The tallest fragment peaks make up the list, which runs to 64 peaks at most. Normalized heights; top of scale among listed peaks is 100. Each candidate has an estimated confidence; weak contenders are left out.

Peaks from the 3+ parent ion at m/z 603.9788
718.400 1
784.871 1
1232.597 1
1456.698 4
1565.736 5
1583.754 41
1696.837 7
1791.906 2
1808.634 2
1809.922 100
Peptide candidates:
1) LIQSHPESAEDLK(+86.04)EK 30%
2) LIQSHPESAEDLKEK(+86.04) 5%
The doubt is over which residue is modified.
Measured neutral mass: 1808.915 Da
Peak annotations under the best match:
718.400 1 y5
784.871 1 none
1232.597 1 none
1456.698 4 none
1565.736 5 y13-H2O
1583.754 41 y13
1696.837 7 y14
1791.906 2 none
1808.634 2 none
1809.922 100 precursor

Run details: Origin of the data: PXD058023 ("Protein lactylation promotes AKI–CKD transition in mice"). The sample material stems from Mus musculus. The sample: material: kidney. enzyme=trypsin. Note that the instrument was timsTOF Pro. Fragment peaks have been charge-reduced to 1+ wherever their charge could be determined.